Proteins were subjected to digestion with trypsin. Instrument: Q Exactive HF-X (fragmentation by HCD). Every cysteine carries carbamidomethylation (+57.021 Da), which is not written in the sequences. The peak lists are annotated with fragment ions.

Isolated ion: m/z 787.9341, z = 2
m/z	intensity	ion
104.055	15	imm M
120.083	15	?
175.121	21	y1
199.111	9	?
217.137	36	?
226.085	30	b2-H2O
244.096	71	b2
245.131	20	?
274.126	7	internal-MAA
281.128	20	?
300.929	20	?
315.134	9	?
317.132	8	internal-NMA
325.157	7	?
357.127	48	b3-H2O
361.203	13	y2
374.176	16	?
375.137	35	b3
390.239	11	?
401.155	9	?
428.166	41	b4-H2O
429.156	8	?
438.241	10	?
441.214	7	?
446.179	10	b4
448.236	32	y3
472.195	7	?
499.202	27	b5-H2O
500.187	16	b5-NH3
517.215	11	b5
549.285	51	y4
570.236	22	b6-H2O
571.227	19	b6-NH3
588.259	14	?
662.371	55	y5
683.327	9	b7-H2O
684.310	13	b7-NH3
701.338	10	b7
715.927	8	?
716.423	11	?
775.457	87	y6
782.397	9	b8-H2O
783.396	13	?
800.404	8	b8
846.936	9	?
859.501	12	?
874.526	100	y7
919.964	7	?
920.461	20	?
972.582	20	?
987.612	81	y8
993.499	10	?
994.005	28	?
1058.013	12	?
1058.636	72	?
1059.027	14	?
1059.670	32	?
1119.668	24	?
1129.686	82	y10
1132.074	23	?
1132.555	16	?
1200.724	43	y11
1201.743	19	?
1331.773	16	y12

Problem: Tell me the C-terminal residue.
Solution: Arginine, R.

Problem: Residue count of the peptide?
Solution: A total of 14 residues.

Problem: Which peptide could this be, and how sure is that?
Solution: ENMAAALVLLTSWR
ID confidence: 99%
Could also be: n/a